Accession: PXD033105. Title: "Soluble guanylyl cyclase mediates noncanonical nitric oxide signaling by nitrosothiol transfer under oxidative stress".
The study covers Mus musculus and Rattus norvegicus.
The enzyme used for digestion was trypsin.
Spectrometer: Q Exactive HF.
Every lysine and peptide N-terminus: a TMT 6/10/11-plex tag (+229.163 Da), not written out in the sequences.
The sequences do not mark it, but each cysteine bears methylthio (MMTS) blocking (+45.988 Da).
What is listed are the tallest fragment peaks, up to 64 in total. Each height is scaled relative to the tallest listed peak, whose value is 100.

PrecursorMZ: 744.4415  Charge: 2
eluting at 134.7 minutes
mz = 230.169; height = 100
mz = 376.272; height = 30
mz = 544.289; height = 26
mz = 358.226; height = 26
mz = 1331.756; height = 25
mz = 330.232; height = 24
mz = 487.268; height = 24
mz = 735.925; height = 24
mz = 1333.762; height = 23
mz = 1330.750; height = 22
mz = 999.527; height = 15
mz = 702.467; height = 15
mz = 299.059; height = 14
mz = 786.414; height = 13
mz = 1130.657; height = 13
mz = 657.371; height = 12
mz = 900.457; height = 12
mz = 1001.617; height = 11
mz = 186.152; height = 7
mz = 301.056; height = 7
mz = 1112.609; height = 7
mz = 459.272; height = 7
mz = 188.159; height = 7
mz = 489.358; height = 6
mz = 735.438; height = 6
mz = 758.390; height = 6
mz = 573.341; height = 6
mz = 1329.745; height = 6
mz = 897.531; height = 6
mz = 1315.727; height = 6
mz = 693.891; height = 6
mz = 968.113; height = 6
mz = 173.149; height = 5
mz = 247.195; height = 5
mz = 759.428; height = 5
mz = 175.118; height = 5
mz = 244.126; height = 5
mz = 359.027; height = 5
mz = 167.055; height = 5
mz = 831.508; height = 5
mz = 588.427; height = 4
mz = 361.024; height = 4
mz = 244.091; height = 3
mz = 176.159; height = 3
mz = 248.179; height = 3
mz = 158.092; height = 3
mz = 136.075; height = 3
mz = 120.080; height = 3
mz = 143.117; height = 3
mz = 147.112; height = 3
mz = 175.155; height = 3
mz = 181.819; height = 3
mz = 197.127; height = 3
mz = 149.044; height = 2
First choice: QEGLENVLK (very high)
Monoisotopic mass: 1486.8761 Da
Intensity explained: 64%
Backbone bonds with an ion: 8 of 8
Protein's organism: Rattus norvegicus
Assigned peaks: 230.17 cleaved tag | 244.09 internal-EN | 330.23 a1+ | 358.23 b1+ | 376.27 y1+ | 459.27 a2+ | 487.27 b2+ | 489.36 y2+ | 544.29 b3+ | 588.43 y3+ | 657.37 b4+ | 702.47 y4+ | 735.44 parent-H2O++ | 735.93 parent-NH3++ | 786.41 b5+ | 831.51 y5+ | 900.46 b6+ | 999.53 b7+ | 1001.62 y7+ | 1112.61 b8+ | 1130.66 y8+